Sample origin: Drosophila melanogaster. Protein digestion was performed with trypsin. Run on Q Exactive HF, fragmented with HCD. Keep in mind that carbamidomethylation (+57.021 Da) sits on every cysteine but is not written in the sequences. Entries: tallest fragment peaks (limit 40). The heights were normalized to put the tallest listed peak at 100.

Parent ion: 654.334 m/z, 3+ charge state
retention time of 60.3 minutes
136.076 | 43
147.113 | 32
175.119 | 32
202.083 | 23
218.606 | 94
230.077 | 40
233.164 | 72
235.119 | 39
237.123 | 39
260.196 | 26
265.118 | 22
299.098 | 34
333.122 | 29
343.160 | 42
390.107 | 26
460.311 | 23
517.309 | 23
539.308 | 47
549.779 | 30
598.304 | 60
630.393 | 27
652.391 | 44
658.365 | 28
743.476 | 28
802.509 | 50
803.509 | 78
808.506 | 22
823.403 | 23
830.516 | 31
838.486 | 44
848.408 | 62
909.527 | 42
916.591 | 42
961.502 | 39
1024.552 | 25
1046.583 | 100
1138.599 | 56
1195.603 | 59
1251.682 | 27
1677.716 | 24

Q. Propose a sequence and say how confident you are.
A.
* MSNLTYLNDASVLHNLR: 0.99

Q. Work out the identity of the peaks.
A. 175.12 y1; 539.31 y4; 652.39 y5; 838.49 y7; 909.53 y8; 1024.55 y9; 1138.60 y10; 1251.68 y11; 333.12 b3; 823.40 b7; 343.16 internal LND; 136.08 imm(Y)

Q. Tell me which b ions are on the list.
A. b3 and b7.

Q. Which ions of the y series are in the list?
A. y1, y4, y5, y7, y8, y9, y10 and y11.

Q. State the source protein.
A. RH59876p (Mhc-RB, B8A423), residues 91 to 107 (shared; other genes: 2).